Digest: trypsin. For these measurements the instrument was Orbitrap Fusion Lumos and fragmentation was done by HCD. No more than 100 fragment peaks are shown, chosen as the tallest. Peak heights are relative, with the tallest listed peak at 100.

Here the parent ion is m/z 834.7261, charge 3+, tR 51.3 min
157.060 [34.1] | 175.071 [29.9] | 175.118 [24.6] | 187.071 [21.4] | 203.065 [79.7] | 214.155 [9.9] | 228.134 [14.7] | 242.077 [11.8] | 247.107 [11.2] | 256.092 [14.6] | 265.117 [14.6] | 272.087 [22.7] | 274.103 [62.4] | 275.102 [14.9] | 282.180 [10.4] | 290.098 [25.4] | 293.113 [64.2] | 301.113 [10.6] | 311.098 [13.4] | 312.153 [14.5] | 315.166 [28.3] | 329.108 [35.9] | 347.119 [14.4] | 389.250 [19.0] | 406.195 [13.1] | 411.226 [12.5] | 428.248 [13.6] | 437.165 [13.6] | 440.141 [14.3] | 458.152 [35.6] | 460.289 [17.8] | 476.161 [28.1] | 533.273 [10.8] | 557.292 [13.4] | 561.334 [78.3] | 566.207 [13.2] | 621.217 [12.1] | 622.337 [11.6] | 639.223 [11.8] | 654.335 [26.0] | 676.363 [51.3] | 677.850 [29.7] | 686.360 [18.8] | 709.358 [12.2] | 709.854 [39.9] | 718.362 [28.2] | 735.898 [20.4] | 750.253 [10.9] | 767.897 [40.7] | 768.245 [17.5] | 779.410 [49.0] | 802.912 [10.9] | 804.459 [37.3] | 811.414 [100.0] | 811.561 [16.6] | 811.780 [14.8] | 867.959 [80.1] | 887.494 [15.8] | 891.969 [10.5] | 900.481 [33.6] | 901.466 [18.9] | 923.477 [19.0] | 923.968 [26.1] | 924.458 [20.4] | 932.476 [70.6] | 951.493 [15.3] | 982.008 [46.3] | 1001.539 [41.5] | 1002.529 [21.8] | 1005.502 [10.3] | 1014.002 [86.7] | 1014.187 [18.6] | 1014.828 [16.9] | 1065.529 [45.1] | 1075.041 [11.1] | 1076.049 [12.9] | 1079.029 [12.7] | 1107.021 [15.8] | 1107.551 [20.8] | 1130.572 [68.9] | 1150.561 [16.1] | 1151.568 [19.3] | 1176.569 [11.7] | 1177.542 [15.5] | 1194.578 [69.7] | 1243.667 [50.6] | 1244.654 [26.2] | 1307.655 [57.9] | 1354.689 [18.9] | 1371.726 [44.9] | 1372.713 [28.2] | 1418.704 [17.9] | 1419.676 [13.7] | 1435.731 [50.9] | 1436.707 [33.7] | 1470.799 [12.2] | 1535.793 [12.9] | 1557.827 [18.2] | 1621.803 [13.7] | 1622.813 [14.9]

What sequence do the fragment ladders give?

At charge 3+, a precursor m/z of 834.7261 gives a neutral mass of 2501.156 Da.

y ions read from the C-terminal end; the starting point is water plus a proton (19.018):
y1 175.118: +156.100 = R
y3 389.250: +214.132 = a gap that fits L/I + T (order open)
y4 460.289: +71.039 = A
y5 561.334: +101.045 = T
y6 676.363: +115.029 = D
y7 804.459: +128.096 = K
y8 951.493: +147.034 = M(+15.99)
y9 1065.529: +114.036 = N
y10 1194.578: +129.049 = E
y11 1307.655: +113.077 = L/I
y12 1435.731: +128.076 = Q
Last y -> MH+ (whole peptide): 1066.43 = an unresolved gap

From a start of one proton (1.007), the b ions read from the N-terminal end:
b2 203.065: +202.058 = a gap that fits A + M, or D + S (order open)
b3 290.098: +87.033 = S
b4 347.119: +57.021 = G
b5 476.161: +129.042 = E
b6 639.223: +163.062 = Y

Joining the ladders at b 639.223 and y 1435.731: 428.22 = an unresolved gap

These steps get as far as [202.058 Da]SGEY[428.22 Da]QLENM(ox)KDTA[214.132 Da]R, leaving the gaps open. Read L as L or I.

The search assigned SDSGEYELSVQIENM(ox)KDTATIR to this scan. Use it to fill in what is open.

202.058 Da is SD, whose residues add up to 202.059.
428.22 Da is ELSV, whose residues add up to 428.227.
214.132 Da is TI, whose residues add up to 214.132.
Calculated mass 2501.159 Da; observed 2501.156 Da.

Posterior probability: 99%
Fragment ions: 175.12 [y1] | 389.25 [y3] | 460.29 [y4] | 561.33 [y5] | 676.36 [y6] | 804.46 [y7] | 951.49 [y8] | 1065.53 [y9] | 533.27 [y9^2+] | 1194.58 [y10] | 1307.66 [y11] | 654.34 [y11^2+] | 1435.73 [y12] | 718.36 [y12^2+] | 767.90 [y13^2+] | 1621.80 [y14] | 811.41 [y14^2+] | 867.96 [y15^2+] | 932.48 [y16^2+] | 1014.00 [y17^2+] | 1107.02 [y19^2+] | 1150.56 [y20^2+] | 203.07 [b2] | 290.10 [b3] | 347.12 [b4] | 476.16 [b5] | 639.22 [b6] | 887.49 [y8-CH4SO] | 1001.54 [y9-CH4SO] | 1130.57 [y10-CH4SO] | 1176.57 [y10-H2O] | 1177.54 [y10-NH3] | 1243.67 [y11-CH4SO] | 622.34 [y11-CH4SO^2+] | 1371.73 [y12-CH4SO] | 1418.70 [y12-NH3] | 686.36 [y12-CH4SO^2+] | 709.36 [y12-H2O^2+] | 709.85 [y12-NH3^2+] | 735.90 [y13-CH4SO^2+] | 1557.83 [y14-CH4SO] | 779.41 [y14-CH4SO^2+] | 802.91 [y14-NH3^2+] | 900.48 [y16-CH4SO^2+] | 923.48 [y16-H2O^2+] | 923.97 [y16-NH3^2+] | 982.01 [y17-CH4SO^2+] | 1005.50 [y17-NH3^2+] | 1075.04 [y19-CH4SO^2+] | 272.09 [b3-H2O] | 329.11 [b4-H2O] | 458.15 [b5-H2O] | 621.22 [b6-H2O] | 750.25 [b7-H2O] | 175.07 [a2] | 187.07 [internal-GE] | 228.13 [internal-VQ] | 256.09 [internal-SGE-H2O] | 265.12 [internal-EY-CO] | 274.10 [internal-SGE] | 275.10 [internal-EY-H2O] | 293.11 [internal-EY] | 315.17 [internal-SVQ] | 406.20 [internal-YEL] | 428.25 [internal-LSVQ] | 437.17 [internal-SGEY] | 1622.81 [y14 isotope]